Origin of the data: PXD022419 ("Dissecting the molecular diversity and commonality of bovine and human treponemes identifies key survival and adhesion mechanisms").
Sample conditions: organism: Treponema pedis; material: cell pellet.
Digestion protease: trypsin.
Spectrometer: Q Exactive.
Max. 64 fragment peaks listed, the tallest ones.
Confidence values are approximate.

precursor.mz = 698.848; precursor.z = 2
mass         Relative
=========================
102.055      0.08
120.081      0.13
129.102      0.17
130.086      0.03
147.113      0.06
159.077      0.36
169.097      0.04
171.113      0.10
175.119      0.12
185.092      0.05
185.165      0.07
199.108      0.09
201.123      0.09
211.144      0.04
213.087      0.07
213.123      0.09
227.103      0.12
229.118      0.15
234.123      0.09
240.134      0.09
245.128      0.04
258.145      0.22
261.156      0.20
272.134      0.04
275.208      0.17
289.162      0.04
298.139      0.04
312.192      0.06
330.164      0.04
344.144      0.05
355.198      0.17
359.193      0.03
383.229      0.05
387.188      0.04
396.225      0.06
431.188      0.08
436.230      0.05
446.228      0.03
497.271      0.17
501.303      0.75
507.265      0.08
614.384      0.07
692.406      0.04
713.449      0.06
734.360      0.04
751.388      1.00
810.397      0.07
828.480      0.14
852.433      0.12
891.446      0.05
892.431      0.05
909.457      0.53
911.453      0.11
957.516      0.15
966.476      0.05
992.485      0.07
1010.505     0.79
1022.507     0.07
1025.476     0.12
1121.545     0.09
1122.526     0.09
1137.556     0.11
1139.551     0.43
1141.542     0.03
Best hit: SAVETGTPFAFNR - 0.99
Mods: none
Monoisotopic mass: 1395.6783 Da
Matched intensity: 57%
Bond coverage: 10 of 12
Measured neutral mass: 1395.681 Da
Residues whose order the peaks leave open: S1-A2, P8-F9
Assignments: 175.119 y1, 289.162 y2, 436.230 y3, 507.265 y4, 751.388 y6, 852.433 y7, 909.457 y8, 1010.505 y9, 1139.551 y10, 159.077 b2, 258.145 b3, 387.188 b4, 272.134 y2-17, 734.360 y6-17, 891.446 y8-18, 892.431 y8-17, 446.228 y8-18^2, 1121.545 y10-18, 1122.526 y10-17, 240.134 b3-18, 359.193 a4, 171.113 int(AV), 201.123 int(VE-28), 229.118 int(VE), 245.128 int(PF), 330.164 int(VET), 102.055 Imm-E, 120.081 Imm-F
Looks chimeric with: TPLANPSETNIEDVIPEKK, charge 3, m/z 699.04; its peaks: 147.113 y1, 199.108 b2, 275.208 y2, 312.192 b3, 383.229 b4, 497.271 b5, 501.303 y4, 614.384 y5, 810.397 b8, 828.480 y7, 911.453 b9